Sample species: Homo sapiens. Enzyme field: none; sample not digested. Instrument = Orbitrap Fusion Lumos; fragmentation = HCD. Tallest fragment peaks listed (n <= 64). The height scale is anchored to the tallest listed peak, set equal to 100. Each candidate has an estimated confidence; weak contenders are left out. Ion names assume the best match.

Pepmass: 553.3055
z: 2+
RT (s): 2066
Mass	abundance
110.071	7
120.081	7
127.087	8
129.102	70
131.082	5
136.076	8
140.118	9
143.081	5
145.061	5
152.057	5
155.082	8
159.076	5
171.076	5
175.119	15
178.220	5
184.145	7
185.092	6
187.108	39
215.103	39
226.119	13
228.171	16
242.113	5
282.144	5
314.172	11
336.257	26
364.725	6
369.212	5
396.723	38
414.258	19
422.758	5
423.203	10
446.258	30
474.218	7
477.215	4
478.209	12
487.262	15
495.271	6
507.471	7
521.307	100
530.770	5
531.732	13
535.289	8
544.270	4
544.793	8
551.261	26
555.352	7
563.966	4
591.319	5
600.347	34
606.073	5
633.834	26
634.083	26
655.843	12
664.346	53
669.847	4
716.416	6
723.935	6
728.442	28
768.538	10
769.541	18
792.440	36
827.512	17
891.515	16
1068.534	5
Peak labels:
* 175.119 = y_1
* 423.203 = y_3
* 551.261 = y_4
* 664.346 = y_5
* 792.440 = y_6
* 396.723 = y_6^2+
* 891.515 = y_7
* 446.258 = y_7^2+
* 215.103 = b_2
* 314.172 = b_3
* 555.352 = b_5
* 487.262 = y_4-CH4SO
* 600.347 = y_5-CH4SO
* 728.442 = y_6-CH4SO
* 364.725 = y_6-CH4SO^2+
* 827.512 = y_7-CH4SO
* 414.258 = y_7-CH4SO^2+
* 187.108 = a_2
* 521.307 = precursor-CH4SO^2+
* 544.793 = precursor-NH3^2+
First choice: DVVKLQTM(+15.99)R, probability 0.99
Mods: oxidation on M8
Theoretical neutral mass: 1104.5961 Da
Precursor error: +0.3 ppm
Backbone bonds with an ion: 6 of 8
Source protein: Sorting nexin-14 (SNX14, Q9Y5W7)
Residues: 429-437
Protein's organism: Homo sapiens
Measured neutral mass: 1104.596 Da
Residues the ladder does not order: D1-V2, T7-M8